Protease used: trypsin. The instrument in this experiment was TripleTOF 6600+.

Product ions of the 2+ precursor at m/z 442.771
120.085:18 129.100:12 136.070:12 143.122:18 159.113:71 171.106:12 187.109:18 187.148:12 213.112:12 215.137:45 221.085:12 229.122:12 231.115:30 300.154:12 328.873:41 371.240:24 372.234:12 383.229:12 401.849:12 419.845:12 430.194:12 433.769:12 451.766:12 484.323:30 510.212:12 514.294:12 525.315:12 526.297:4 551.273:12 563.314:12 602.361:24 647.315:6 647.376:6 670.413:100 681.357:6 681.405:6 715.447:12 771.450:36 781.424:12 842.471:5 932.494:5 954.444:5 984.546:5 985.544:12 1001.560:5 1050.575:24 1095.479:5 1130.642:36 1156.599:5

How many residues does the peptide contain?
Peptide length = 7 residues.

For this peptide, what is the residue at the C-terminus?
Arginine, written R.

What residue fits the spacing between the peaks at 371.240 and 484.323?
The two peaks differ by 113.083; this matches leucine or isoleucine (L/I), residue mass 113.084.

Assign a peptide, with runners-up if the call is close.
ITWLPVR, 0.95

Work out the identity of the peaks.
187.148 a2 | 215.137 b2 | 371.240 y3 | 433.769 precursor-H2O++ | 484.323 y4 | 514.294 b4 | 670.413 y5 | 771.450 y6

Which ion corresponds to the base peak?
Peak at m/z 670.413, assigned y5: the last 5 residues (WLPVR), charge 1+.